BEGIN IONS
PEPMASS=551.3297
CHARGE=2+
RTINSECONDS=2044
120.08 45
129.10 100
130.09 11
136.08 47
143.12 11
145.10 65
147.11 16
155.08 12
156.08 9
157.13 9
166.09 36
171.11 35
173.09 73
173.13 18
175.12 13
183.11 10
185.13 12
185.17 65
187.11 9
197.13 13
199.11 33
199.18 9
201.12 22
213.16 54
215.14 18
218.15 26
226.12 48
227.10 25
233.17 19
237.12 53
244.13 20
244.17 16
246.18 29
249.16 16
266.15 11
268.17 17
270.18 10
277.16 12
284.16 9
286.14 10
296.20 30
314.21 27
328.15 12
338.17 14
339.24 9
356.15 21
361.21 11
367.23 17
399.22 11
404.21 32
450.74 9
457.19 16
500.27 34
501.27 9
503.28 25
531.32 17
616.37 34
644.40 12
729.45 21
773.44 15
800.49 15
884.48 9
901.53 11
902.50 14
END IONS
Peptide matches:
- LSTAILVGEAK (99%)
Monoisotopic mass: 1100.6441 Da
Taxon: Mus musculus
Neutral mass: 1100.645 Da
Specificity: one end was not made by the enzyme
Order not fixed by the main ion series: L1-S2, G8-E9
Marked peaks:
y1	147.11
y2	218.15
y4	404.21
y5	503.28
y6	616.37
y7	729.45
y8	800.49
y9	901.53
b2	201.12
y1-H2O	129.10
y1-NH3	130.09
b2-H2O	183.11
b3-H2O	284.16
a2	173.13

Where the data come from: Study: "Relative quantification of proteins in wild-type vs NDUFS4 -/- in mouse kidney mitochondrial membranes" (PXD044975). Sample: Mus musculus. Conditions of this sample: material: kidney mitochondrial membranes; genotype: wild type; health: healthy; time: age 4-5 weeks. Proteolysis was carried out with trypsin. The fragmentation method was HCD, and the measurements were made on Q Exactive HF.